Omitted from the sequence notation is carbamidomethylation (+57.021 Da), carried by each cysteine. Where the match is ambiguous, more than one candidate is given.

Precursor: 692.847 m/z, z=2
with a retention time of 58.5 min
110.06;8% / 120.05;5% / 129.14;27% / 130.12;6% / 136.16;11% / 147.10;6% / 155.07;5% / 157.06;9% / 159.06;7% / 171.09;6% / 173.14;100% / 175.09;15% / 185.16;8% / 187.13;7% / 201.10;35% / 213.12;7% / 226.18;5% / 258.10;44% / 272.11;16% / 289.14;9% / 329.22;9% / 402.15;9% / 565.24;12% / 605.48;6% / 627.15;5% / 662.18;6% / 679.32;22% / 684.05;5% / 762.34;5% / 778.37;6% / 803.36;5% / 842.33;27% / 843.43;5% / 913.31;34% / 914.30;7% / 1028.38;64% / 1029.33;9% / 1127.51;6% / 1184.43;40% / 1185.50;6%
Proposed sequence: SIGVDAYNYINR - 99%
Modifications: none
Formula: C61H93N17O20
Explained intensity: 80%
Cleavages seen: 10 of 11
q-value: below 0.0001
Source protein: Putative radical SAM superfamily protein 2 (SPN3US_0164, G5DEQ7)
Position in protein: 240-251
Neutral mass: 1383.679 Da
Matched peaks:
ion	m/z
a2	173.14
y8	1028.38
b3	258.10
y10	1184.43
b2	201.10
y7	913.31
y6	842.33
y5	679.32
y2-NH3	272.11
y1	175.09
y4	565.24
Y immonium	136.16
y3	402.15
a4	329.22
y1-H2O	157.06
y8 M+1	1029.33
y2	289.14
y7 M+1	914.30
y9	1127.51
y10 M+1	1185.50
y5-NH3	662.18
y6 M+1	843.43
b8-NH3	803.36

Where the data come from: Origin (species): Salmonella phage SPN3US. The digest was prepared with trypsin. Analysis was carried out on Orbitrap Fusion Lumos. Fragment masses are of low resolution, good to about 0.5 m/z.